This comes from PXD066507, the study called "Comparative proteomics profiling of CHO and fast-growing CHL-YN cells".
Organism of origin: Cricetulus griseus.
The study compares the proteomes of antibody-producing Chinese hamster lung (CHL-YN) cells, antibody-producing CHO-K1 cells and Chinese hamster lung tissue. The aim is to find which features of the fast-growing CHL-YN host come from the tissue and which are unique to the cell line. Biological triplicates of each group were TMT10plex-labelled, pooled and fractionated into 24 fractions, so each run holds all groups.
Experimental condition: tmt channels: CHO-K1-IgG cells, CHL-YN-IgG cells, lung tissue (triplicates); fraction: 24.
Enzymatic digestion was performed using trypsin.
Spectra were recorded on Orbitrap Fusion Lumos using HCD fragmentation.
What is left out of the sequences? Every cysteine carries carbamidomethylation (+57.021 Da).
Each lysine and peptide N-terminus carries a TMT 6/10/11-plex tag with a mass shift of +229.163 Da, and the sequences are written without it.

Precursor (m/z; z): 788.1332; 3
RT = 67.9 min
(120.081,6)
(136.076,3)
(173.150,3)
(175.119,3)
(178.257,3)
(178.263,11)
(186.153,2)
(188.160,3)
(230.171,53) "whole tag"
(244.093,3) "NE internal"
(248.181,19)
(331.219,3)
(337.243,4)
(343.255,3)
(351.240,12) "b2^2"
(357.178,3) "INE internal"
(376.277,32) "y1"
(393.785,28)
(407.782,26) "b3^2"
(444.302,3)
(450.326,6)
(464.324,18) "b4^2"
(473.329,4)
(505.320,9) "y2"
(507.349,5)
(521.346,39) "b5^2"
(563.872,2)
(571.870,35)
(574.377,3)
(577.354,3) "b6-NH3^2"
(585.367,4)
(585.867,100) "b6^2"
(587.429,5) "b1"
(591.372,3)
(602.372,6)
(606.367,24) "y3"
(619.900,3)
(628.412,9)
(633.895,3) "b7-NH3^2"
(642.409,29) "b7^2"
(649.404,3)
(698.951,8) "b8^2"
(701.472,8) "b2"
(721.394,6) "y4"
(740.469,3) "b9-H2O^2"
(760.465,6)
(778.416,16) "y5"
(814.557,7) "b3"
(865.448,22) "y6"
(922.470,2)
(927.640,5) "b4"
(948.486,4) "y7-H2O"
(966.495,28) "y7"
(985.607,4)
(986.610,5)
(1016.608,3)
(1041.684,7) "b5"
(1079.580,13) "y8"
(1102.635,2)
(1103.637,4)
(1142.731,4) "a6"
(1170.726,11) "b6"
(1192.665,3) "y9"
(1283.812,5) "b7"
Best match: KNIINELLTSGDTEK
Probability correct: 99%
Formula: C95[13C]12H183N22[15N]3O33 | Theoretical neutral mass: 2361.3724 Da | Precursor mass error: +2.3 ppm | Share of listed intensity explained: 71% | Cleavages seen: 14 of 14 | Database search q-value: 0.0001 | From protein: FAST kinase domain-containing protein 2 (Fastkd2, G3HDK4) | Location: 505-519 | Neutral mass: 2361.378 Da